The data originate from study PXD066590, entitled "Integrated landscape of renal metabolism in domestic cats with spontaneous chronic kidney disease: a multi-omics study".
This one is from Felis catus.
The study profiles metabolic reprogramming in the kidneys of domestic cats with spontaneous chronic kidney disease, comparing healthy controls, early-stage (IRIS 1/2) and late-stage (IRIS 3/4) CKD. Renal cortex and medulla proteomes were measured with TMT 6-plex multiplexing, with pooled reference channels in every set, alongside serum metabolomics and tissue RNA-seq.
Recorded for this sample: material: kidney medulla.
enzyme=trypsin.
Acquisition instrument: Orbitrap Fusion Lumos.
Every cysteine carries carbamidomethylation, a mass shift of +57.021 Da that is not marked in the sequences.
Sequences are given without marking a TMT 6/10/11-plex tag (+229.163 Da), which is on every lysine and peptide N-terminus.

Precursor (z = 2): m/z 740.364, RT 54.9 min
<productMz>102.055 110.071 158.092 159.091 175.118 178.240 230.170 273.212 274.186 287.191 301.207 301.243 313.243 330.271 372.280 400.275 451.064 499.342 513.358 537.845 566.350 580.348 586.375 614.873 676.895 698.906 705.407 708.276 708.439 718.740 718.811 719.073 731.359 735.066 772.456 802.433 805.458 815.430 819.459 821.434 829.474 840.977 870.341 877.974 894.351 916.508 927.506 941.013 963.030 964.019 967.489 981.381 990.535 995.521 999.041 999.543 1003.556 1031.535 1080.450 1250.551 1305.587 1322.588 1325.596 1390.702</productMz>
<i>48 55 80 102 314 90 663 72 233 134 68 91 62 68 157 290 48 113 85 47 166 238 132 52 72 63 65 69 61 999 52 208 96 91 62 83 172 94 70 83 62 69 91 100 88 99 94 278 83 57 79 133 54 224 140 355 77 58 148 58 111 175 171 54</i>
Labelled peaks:
158.09,y1-NH3
159.09,Imm-W
175.12,y1
230.17,tag ion
287.19,b1
372.28,a2
400.28,b2
499.34,b3
586.38,b4
708.28,y7
731.36,parent-H2O++
772.46,b5
829.47,b6
894.35,y8
916.51,b7
981.38,y9
1080.45,y10
Sequence: GIVSWGSGCGDR, confident
Modifications: only the fixed ones; Molecular formula: C59[13C]4H99N18[15N]O20S; Matched intensity: 32%; Protein match: Coagulation factor XII (F12, A0ABI7YBM7); Location: 576-587